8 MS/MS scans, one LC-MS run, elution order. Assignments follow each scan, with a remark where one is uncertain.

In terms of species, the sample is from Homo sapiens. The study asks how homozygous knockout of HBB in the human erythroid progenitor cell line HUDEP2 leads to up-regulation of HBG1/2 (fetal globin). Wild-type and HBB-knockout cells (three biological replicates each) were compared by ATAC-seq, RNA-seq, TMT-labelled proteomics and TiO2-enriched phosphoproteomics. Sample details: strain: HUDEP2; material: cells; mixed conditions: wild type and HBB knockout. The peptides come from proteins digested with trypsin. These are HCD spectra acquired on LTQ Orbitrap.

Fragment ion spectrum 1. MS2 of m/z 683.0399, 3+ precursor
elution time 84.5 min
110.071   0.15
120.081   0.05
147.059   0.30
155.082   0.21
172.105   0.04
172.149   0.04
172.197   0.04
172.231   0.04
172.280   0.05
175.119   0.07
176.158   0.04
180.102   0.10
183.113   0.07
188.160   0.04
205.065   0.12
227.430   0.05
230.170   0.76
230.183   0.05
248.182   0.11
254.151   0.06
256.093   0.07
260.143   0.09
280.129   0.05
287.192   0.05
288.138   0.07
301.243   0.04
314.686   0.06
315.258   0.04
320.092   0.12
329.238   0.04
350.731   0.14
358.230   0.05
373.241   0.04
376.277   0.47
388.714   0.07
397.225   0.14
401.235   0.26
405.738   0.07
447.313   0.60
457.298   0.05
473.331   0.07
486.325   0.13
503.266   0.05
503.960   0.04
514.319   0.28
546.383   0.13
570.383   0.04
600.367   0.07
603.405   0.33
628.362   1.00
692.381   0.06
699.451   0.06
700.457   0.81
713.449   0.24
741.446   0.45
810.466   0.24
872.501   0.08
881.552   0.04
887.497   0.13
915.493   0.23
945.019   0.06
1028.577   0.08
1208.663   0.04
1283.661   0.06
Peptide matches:
1. [+229.1629]-GNINIC[+71.0371]LM[+15.9949]GDPGVAK[+229.1629] [very likely, 90%]
From protein: DNA replication licensing factor MCM7 (MCM7, P33993); Precursor neutral mass: 2046.098 Da
Assignments:
y1+	376.28
y2+	447.31
y3+	546.38
y4+	603.41
y5+	700.46
y5++	350.73
y7+	872.50
b1+	287.19
b2+	401.24
b3+	514.32
b4+	628.36
b5+	741.45
b6+	915.49
b7+	1028.58
b10-CH4SO+	1283.66
a2+	373.24
a3+	486.33
a4+	600.37
a5+	713.45
a6+	887.50
PG internal	155.08
M[+15.9949]G internal	205.07
PGV internal	254.15
IC[+71.0371]-CO internal	260.14
IC[+71.0371] internal	288.14
M[+15.9949]GD internal	320.09
whole tag	230.17

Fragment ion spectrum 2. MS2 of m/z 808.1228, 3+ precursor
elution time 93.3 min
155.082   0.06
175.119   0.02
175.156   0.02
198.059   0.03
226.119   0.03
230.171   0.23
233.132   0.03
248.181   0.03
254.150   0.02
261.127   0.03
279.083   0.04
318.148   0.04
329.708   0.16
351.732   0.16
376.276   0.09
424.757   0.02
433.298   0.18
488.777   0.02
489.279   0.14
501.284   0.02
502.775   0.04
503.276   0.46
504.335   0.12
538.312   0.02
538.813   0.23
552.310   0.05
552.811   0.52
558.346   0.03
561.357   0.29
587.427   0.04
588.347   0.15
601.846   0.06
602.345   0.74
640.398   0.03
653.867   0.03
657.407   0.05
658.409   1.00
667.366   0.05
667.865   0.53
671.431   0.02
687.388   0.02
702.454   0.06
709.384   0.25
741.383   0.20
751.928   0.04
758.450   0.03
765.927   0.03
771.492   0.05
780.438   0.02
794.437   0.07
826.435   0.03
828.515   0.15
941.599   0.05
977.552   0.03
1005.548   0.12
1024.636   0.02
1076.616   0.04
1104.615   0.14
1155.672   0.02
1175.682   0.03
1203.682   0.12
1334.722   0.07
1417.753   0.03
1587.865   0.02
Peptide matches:
1. [+229.1629]-K[+229.1629]DC[+71.0371]EVVMM[+15.9949]IGLPGAGK[+229.1629] [very likely, 90%]
From protein: Heterogeneous nuclear ribonucleoprotein U (HNRNPU, Q00839); Precursor neutral mass: 2421.347 Da
Assignments:
y1+	376.28
y2+	433.30
y3+	504.34
y4+	561.36
y5+	658.41
y5++	329.71
y6+	771.49
y7+	828.52
y8+	941.60
b1+	587.43
b2+	702.45
b2++	351.73
b4+	1005.55
b4++	503.28
b5+	1104.62
b5++	552.81
b6+	1203.68
b6++	602.35
b7+	1334.72
b7++	667.87
b8++	741.38
b10++	826.44
y9-CH4SO+	1024.64
y10-CH4SO+	1155.67
b8-CH4SO+	1417.75
b10-CH4SO+	1587.87
a4+	977.55
a5+	1076.62
a6+	1175.68
PG internal	155.08
PGA internal	226.12
M[+15.9949]I-CO internal	233.13
M[+15.9949]I internal	261.13
MM[+15.9949] internal	279.08
M[+15.9949]IG internal	318.15
whole tag	230.17

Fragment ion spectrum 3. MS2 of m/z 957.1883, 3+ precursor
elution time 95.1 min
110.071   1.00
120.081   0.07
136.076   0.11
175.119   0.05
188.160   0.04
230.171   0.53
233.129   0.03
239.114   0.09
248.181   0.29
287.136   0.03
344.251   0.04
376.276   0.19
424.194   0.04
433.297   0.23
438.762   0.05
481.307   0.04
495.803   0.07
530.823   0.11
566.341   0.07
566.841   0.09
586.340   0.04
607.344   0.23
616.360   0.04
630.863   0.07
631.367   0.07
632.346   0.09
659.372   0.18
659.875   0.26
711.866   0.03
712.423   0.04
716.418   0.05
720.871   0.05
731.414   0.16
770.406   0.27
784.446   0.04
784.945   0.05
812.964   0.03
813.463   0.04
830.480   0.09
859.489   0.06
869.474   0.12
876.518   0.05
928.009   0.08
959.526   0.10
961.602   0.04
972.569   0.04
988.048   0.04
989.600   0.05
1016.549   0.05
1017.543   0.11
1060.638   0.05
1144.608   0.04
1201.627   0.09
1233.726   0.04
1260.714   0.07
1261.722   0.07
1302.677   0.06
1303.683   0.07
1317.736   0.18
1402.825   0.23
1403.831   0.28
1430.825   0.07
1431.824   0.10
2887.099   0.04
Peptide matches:
1. [+229.1629]-RTELFIAAEGIHTGQFVYC[+71.0371]GK[+229.1629] [very likely, 90%]
From protein: Large ribosomal subunit protein uL2 (RPL8, P62917); Precursor neutral mass: 2868.543 Da
Assignments:
y1+	376.28
y2+	433.30
y3+	607.34
y4+	770.41
y5+	869.47
y6+	1016.55
y7+	1144.61
y8+	1201.63
y9+	1302.68
b3+	616.36
b5+	876.52
b5++	438.76
b6+	989.60
b7+	1060.64
b7++	530.82
b8++	566.34
b9+	1260.71
b9++	630.86
b10+	1317.74
b10++	659.37
b11+	1430.83
b12++	784.45
y10-NH3++	711.87
b4-NH3+	712.42
b5-NH3+	859.49
b6-NH3+	972.57
a6+	961.60
a11+	1402.83
HT internal	239.11
TGQ internal	287.14
HTGQ internal	424.19
Imm-H	110.07
Imm-F	120.08
Imm-Y	136.08
whole tag	230.17
b8++ isotope	566.84
b9++ isotope	631.37
b10++ isotope	659.88
b12++ isotope	784.95
b9+ isotope	1261.72
y9+ isotope	1303.68
a11+ isotope	1403.83
b11+ isotope	1431.82

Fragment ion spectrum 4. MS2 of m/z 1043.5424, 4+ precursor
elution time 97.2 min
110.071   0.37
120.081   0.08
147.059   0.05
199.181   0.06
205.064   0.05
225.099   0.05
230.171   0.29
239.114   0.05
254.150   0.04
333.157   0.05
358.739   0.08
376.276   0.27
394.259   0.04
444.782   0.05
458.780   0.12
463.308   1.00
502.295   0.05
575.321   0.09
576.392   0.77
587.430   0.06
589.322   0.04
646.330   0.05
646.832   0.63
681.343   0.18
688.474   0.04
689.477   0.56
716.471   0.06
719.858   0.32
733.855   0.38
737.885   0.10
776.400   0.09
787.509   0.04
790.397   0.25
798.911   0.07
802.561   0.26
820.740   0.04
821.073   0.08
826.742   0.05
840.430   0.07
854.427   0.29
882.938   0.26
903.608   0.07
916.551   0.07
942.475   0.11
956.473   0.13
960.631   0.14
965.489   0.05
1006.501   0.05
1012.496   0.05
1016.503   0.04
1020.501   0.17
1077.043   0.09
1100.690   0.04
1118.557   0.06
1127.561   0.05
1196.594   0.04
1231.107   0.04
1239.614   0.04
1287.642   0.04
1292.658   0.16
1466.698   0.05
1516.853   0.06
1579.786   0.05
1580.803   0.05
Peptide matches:
1. [+229.1629]-K[+229.1629]EAESC[+71.0371]DC[+71.0371]LQGFQLTHSLGGGTGSGM[+15.9949]GTLLISK[+229.1629] [toss-up, 60%]
2. [+229.1629]-K[+229.1629]EAESC[+71.0371]DC[+71.0371]LQGFQLTHSLGGGTGSGM[+15.9949]GTLLLSK[+229.1629] [long shot, 30%]
The sequence fits with Ile and with Leu.
Precursor neutral mass: 4170.140 Da
Assignments for the first candidate:
y1+	376.28
y2+	463.31
y3+	576.39
y4+	689.48
y5+	802.56
y6+	903.61
y7+	960.63
b1+	587.43
b2+	716.47
b2++	358.74
b3+	787.51
b3++	394.26
b4+	916.55
b4++	458.78
b5++	502.30
b6++	589.32
b7+	1292.66
b7++	646.83
b8+	1466.70
b8++	733.86
b9+	1579.79
b9++	790.40
b10++	854.43
b11++	882.94
b12++	956.47
b13++	1020.50
b14++	1077.04
b15++	1127.56
b17++	1239.61
b17+++	826.74
y9-CH4SO+	1100.69
y15-CH4SO+	1516.85
b15-H2O++	1118.56
b17-NH3++	1231.11
b18-NH3++	1287.64
a2+	688.47
GM[+15.9949] internal	205.06
HS internal	225.10
TH internal	239.11
QGF internal	333.16
Imm-H	110.07
Imm-F	120.08
whole tag	230.17

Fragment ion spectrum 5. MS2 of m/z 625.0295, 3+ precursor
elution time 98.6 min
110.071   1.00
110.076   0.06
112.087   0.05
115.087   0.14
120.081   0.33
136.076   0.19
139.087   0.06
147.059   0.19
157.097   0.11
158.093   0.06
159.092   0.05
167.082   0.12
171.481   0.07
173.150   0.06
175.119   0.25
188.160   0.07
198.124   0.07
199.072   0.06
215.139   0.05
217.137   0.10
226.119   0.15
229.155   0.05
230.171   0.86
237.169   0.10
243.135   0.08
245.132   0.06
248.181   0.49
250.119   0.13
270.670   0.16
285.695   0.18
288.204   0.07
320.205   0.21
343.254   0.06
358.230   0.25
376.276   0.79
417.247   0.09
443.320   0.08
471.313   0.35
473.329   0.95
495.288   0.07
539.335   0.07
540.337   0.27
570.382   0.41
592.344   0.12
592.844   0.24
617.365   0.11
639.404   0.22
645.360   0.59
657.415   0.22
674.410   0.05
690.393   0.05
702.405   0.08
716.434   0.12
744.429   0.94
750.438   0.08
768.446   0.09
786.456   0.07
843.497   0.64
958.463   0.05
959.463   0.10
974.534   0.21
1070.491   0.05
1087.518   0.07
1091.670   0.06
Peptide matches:
1. [+229.1629]-QIC[+71.0371]VVMLESPPK[+229.1629] [very likely, 90%]
Precursor neutral mass: 1872.067 Da
Assignments:
y1+	376.28
y2+	473.33
y2++	237.17
y3+	570.38
y3++	285.70
y4+	657.42
y5+	786.46
b1+	358.23
b2+	471.31
b3+	645.36
b4+	744.43
b5+	843.50
b6+	974.53
y4-H2O+	639.40
y4-H2O++	320.21
y5-H2O+	768.45
a2+	443.32
a3+	617.37
a4+	716.43
LE-CO internal	215.14
ML-CO internal	217.14
LE internal	243.14
ML internal	245.13
whole tag	230.17

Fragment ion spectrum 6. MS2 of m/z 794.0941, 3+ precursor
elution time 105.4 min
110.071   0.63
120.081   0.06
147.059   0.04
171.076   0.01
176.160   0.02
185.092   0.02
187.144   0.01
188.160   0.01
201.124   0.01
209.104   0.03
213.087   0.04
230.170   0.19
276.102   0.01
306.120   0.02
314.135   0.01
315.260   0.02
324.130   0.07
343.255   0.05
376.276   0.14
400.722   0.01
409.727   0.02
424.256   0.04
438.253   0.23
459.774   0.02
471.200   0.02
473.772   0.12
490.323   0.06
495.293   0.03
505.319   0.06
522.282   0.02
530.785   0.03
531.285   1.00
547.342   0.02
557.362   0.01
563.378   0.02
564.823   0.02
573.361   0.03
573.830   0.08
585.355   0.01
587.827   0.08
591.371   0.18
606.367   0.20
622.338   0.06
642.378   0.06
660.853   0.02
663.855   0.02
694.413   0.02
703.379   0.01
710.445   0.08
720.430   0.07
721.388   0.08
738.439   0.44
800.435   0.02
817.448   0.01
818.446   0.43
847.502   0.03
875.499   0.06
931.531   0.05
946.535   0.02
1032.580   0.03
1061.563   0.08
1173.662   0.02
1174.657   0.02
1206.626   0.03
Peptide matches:
1. [+229.1629]-LFTFHADIC[+71.0371]TLPDTEK[+229.1629] [very likely, 90%]
From protein: Albumin (ALB, P02769); Precursor neutral mass: 2379.260 Da
Assignments:
y1+	376.28
y2+	505.32
y3+	606.37
y4+	721.39
y5+	818.45
y5++	409.73
y6+	931.53
y7+	1032.58
y8+	1206.63
b1+	343.26
b2+	490.32
b3+	591.37
b4+	738.44
b5+	875.50
b5++	438.25
b6+	946.54
b6++	473.77
b7+	1061.56
b7++	531.29
b8+	1174.66
b8++	587.83
y4-H2O+	703.38
y5-H2O+	800.44
y5-H2O++	400.72
b3-H2O+	573.36
b4-H2O+	720.43
b7-H2O++	522.28
a1+	315.26
a3+	563.38
a4+	710.45
a5+	847.50
PD-CO internal	185.09
HA internal	209.10
PD internal	213.09
C[+71.0371]T internal	276.10
PDT internal	314.14
HAD internal	324.13
FHAD internal	471.20
Imm-H	110.07
Imm-F	120.08
whole tag	230.17

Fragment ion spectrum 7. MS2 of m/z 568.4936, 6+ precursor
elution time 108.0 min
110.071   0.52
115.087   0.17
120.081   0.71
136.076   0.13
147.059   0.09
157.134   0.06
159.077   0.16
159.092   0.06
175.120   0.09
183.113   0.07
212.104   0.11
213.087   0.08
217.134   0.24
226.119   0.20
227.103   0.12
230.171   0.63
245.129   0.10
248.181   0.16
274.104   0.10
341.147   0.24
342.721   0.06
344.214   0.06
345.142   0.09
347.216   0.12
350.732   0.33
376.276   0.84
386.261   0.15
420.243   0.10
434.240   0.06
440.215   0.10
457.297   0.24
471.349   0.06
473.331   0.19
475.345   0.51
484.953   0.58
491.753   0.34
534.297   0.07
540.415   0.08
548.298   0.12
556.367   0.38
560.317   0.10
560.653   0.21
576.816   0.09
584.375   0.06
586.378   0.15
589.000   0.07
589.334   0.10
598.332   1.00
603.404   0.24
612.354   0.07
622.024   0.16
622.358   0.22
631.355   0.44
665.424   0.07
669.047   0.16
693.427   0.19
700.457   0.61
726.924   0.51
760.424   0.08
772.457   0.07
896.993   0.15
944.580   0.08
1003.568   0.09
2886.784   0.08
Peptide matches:
1. [+229.1629]-NIVHC[+71.0371]DLK[+229.1629]PENVLLASADPFPQVK[+229.1629] [very likely, 90%]
Precursor neutral mass: 3404.918 Da
Assignments:
y1+	376.28
y2+	475.35
y3+	603.40
y4+	700.46
y4++	350.73
y6+	944.58
b1+	344.21
b2+	457.30
b3+	556.37
b4+	693.43
b4++	347.22
b5++	434.24
b6++	491.75
b7++	548.30
b8++	726.92
b8+++	484.95
b10+++	560.32
b11++	896.99
b11+++	598.33
b12+++	631.36
b13+++	669.05
y3-NH3+	586.38
AS internal	159.08
DP internal	213.09
PF-CO internal	217.13
PQ internal	226.12
PE internal	227.10
PF internal	245.13
SAD internal	274.10
PEN internal	341.15
ASAD internal	345.14
PENV internal	440.22
LK[+229.1629] internal	471.35
C[+71.0371]DLK[+229.1629] internal	760.42
Imm-H	110.07
Imm-F	120.08
whole tag	230.17

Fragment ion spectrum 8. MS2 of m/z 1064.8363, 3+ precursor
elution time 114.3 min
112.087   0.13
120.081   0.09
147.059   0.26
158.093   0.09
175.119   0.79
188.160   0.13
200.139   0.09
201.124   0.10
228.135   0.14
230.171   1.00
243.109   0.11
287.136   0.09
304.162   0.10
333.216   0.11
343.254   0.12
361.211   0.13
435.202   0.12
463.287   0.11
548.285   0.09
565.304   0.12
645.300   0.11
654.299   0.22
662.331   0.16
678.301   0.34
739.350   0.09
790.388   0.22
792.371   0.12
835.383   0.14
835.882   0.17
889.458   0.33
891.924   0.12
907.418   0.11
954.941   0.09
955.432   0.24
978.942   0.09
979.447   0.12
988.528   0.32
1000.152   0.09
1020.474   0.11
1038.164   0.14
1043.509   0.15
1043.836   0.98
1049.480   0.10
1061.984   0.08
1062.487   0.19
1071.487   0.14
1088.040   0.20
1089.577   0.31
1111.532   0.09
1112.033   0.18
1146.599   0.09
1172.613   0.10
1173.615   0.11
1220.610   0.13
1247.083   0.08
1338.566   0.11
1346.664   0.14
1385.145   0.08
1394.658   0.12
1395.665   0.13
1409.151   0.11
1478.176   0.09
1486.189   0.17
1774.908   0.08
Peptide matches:
1. [+229.1629]-MGFC[+71.0371]TDREDINSLC[+71.0371]M[+15.9949]TVVQNLMER [very likely, 90%]
From protein: Hydroxymethylglutaryl-CoA synthase, cytoplasmic (HMGCS1, Q01581); Precursor neutral mass: 3191.487 Da
Assignments:
y1+	175.12
y2+	304.16
y3+	435.20
y4+	548.29
y5+	662.33
y6+	790.39
y7+	889.46
y8+	988.53
y9+	1089.58
b1+	361.21
b3+	565.30
b4+	739.35
b6+	955.43
b7+	1111.53
b9++	678.30
b12++	835.38
b13++	891.92
b14++	978.94
y1-NH3+	158.09
y2-NH3+	287.14
y5-NH3+	645.30
y10-CH4SO+	1172.61
y11-CH4SO+	1346.66
b9-NH3+	1338.57
a1+	333.22
parent-CH4SO+++	1043.51
Imm-R-NH3	112.09
Imm-F	120.08
whole tag	230.17
b12++ isotope	835.88
b14++ isotope	979.45
y10-CH4SO+ isotope	1173.62